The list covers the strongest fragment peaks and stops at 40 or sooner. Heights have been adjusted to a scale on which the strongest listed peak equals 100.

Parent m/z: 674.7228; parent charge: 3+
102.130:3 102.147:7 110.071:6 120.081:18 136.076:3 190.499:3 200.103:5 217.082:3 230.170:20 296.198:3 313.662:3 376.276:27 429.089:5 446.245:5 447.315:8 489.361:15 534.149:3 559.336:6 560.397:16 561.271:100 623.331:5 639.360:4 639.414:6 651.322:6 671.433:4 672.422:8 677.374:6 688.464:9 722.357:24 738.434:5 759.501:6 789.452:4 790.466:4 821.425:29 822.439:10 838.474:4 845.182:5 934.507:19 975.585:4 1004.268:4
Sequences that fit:
- [+229.1629]-EEYAVLISEAQAIK[+229.1629] (99%)
Modified residues: a TMT 6/10/11-plex tag on the N-terminus and a TMT 6/10/11-plex tag on K14
Chemical formula: C86[13C]8H154N18[15N]2O28
Intensity explained: 43%
Stretches of unproven order: E1-Y3, I7-E9
Labelled peaks: 136.076: immonium Y, 230.170: tag ion, 376.276: y1, 489.361: y2, 560.397: y3, 623.331: a3, 651.322: b3, 671.433: y4-NH3, 688.464: y4, 722.357: b4, 759.501: y5, 821.425: b5, 934.507: b6

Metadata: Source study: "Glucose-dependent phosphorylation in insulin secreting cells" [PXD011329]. Source species: Rattus norvegicus. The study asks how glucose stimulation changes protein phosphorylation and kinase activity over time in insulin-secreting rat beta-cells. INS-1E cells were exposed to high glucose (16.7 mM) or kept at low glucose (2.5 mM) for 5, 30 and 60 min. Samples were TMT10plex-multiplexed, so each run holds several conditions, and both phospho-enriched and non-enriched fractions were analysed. Sample details: strain: INS-1E; material: cell lysate; medium: Krebs-Ringer bicarbonate HEPES buffer; multiplexed conditions: high glucose 16.7 mM and low glucose 2.5 mM at 5, 30 and 60 min. Digestion enzyme: trypsin. Mass spectrometer used: LTQ Orbitrap Elite.